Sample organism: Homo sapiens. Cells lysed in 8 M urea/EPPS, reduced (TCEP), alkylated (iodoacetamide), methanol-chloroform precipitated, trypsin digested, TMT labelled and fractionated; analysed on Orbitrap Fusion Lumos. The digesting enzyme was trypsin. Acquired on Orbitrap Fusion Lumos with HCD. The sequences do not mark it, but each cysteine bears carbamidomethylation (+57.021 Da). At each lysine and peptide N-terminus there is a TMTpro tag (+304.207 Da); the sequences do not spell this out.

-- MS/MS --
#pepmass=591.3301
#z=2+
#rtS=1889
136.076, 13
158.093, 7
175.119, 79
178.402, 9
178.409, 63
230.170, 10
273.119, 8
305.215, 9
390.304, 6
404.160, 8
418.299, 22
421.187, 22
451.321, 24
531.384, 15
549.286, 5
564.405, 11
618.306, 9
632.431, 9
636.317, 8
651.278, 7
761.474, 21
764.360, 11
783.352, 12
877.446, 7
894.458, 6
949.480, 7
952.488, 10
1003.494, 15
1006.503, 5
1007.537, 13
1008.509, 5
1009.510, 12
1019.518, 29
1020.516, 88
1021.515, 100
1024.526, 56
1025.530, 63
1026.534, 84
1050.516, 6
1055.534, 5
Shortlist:
- LITEMDR | 0.99
Calculated mass: 1180.6446 Da
Intensity explained: 26%
Bond coverage: 5 of 6
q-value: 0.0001
Protein's organism: Homo sapiens
Neutral mass: 1180.646 Da
Matched peaks: y1 (175.119), y3 (421.187), y5 (651.278), y6 (764.360), b1 (418.299), b2 (531.384), b3 (632.431), b4 (761.474), b6 (1007.537), y1-17 (158.093), y2-17 (273.119), y3-17 (404.160), a1 (390.304), cleaved tag (305.215)